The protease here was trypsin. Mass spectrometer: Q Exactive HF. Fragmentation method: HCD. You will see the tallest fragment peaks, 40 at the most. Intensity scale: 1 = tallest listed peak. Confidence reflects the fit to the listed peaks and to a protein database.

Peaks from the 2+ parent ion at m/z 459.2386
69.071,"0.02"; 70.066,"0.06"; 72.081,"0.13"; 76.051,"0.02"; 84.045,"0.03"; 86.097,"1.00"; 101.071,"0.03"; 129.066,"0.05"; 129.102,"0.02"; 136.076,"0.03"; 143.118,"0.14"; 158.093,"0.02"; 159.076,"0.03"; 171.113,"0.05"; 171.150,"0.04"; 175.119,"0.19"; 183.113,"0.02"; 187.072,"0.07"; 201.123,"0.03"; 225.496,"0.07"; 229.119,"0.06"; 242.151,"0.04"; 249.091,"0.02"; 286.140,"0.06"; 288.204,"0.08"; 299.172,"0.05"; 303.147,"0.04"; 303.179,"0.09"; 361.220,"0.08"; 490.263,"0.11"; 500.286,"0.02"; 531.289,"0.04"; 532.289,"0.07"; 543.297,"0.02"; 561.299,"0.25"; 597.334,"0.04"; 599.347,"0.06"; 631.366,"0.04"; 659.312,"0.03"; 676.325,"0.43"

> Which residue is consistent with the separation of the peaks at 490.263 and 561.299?
The residue mass of alanine (A) is 71.037, which matches the gap of 71.036.

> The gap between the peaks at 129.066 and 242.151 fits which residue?
The match is leucine or isoleucine (L/I): gap 113.085, residue mass 113.084.

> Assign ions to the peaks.
72.081	imm. V
84.045	imm. E-H2O
86.097	imm. L/I
101.071	a2
129.066	b2
143.118	internal GI-CO
158.093	y1-NH3
159.076	internal DA-CO
171.113	internal GI
175.119	y1
187.072	internal DA
201.123	internal ID-CO
229.119	internal ID
242.151	b3
286.140	internal GID
361.220	y3
490.263	y4
561.299	y5
676.325	y6

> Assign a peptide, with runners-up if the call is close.
AGIDAESVR - very strong

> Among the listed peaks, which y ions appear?
y1, y3, y4, y5 and y6.

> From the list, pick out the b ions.
b2 and b3.

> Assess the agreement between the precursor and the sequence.
The deviation from the calculated m/z of 459.2380 is +1.3 ppm.